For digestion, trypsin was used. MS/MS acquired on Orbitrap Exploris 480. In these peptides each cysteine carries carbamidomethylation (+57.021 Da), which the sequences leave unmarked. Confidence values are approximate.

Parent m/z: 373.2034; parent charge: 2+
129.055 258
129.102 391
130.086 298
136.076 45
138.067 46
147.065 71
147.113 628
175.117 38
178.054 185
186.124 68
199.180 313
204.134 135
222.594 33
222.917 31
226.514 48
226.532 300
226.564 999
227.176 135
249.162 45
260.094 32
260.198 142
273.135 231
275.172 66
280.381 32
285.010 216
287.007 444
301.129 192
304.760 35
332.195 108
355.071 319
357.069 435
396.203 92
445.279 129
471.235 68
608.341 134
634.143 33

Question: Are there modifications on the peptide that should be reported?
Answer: No, none.

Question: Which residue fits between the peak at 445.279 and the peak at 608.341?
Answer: With a residue mass of 163.063, tyrosine (Y) matches the gap of 163.062.

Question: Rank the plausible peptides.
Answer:
  HYLGAGK: confident, 99%

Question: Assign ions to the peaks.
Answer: 129.10 (y1-H2O), 130.09 (y1-NH3), 136.08 (immonium Y), 147.11 (y1), 186.12 (y2-H2O), 204.13 (y2), 273.14 (a2), 275.17 (y3), 301.13 (b2), 332.20 (y4), 396.20 (b3-H2O), 445.28 (y5), 471.24 (b4), 608.34 (y6)

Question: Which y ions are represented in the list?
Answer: y1, y2, y3, y4, y5 and y6.

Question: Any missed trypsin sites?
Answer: Zero.

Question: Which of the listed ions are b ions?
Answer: b2 and b4.

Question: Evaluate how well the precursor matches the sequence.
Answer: Expected m/z 373.2032; deviation +0.5 ppm.